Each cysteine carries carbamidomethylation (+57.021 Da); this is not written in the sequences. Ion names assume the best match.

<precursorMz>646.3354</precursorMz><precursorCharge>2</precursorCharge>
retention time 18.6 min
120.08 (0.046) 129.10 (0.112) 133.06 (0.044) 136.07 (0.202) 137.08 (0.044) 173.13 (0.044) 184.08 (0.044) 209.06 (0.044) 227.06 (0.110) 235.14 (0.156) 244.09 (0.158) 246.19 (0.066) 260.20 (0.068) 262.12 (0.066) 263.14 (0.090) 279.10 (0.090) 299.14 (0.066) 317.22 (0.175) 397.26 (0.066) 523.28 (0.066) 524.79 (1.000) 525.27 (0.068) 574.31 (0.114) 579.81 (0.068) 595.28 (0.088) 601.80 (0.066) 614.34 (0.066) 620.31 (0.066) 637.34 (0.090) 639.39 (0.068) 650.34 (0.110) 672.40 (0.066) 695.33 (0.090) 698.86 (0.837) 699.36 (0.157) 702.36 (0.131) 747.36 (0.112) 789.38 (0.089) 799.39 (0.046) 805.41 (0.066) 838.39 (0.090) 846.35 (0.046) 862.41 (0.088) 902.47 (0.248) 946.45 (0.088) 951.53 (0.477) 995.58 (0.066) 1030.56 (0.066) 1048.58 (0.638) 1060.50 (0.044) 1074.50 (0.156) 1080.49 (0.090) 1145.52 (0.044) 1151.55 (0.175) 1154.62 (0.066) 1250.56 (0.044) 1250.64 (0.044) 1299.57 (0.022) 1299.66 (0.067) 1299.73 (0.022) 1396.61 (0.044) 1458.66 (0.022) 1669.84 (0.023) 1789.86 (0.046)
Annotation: 524.79 is y9^2; 1048.58 is y9; 951.53 is y8; 244.09 is b2; 227.06 is b2-NH3; 637.34 is parent-H2O^2; 639.39 is y5; 260.20 is y2; 579.81 is y10-H2O^2; 397.26 is y3; 1030.56 is y9-H2O
Potential peptides:
- DQPPSQLEHLK [0.99]
Modified residues: none; Formula: C56H90N16O19; Monoisotopic mass: 1290.6568 Da; Precursor mass error: -0.4 ppm; Explained intensity: 36%; Bonds covered: 5 of 10; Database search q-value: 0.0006

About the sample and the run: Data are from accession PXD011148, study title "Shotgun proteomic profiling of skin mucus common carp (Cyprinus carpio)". Sample source (organism): Cyprinus carpio. The sample: material: skin mucus; treatment: Ichthyophthirius multifiliis exposure by cohabitation; time: 1 day post-exposure; group: exposed 1 day. Cleaved with trypsin. Spectra from TripleTOF 5600.